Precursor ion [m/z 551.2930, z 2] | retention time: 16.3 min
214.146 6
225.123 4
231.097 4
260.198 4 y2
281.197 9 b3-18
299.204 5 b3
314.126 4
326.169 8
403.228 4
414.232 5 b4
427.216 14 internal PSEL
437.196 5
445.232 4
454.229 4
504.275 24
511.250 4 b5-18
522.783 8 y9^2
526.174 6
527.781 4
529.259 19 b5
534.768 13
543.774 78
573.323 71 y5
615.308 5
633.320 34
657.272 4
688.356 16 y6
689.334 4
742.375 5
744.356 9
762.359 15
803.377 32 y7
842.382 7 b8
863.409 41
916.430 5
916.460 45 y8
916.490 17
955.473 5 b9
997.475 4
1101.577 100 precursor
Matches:
1. GKIDDPSELK (0.99)
Modifications: none | Matched intensity: 53% | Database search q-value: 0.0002 | From protein: DNA topoisomerase 4 subunit A (parC, O54478) | Protein's organism: Caulobacter vibrioides | Observed mass: 1100.571 Da | Order taken from the database: P6-E8

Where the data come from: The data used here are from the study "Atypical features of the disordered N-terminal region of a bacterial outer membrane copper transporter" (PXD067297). The biological source of the sample is Caulobacter vibrioides NA1000. Conditions of this sample: strain: NA1000; medium: PYE. Digestion protease: trypsin. Spectra from timsTOF Pro.